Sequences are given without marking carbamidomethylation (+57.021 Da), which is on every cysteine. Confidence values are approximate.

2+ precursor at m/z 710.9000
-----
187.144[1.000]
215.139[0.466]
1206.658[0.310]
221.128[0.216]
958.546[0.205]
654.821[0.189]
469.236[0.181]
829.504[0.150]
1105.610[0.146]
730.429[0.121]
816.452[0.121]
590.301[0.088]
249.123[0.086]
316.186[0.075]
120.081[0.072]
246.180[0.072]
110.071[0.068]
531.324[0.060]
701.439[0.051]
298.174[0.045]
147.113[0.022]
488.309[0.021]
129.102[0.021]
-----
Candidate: TLTFEVEILEVK (high)
Mods: none | Theoretical neutral mass: 1419.7861 Da | Backbone bonds with an ion: 8 of 11 | Taxon: Pseudomonas putida | Residues the ladder does not order: T1-L2, E7-I8, L9-E10
Fragment ions:
  147.113 y(1)
  246.180 y(2)
  488.309 y(4)
  730.429 y(6)
  829.504 y(7)
  958.546 y(8)
  1105.610 y(9)
  1206.658 y(10)
  215.139 b(2)
  316.186 b(3)
  129.102 y(1)-18
  298.174 b(3)-18
  187.144 a(2)
  221.128 int TF-28
  249.123 int TF
  120.081 immonium F

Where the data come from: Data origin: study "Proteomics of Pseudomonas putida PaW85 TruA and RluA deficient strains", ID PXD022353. The sample derives from Pseudomonas putida KT2440. Proteolysis was carried out with trypsin. The instrument was LTQ Orbitrap XL.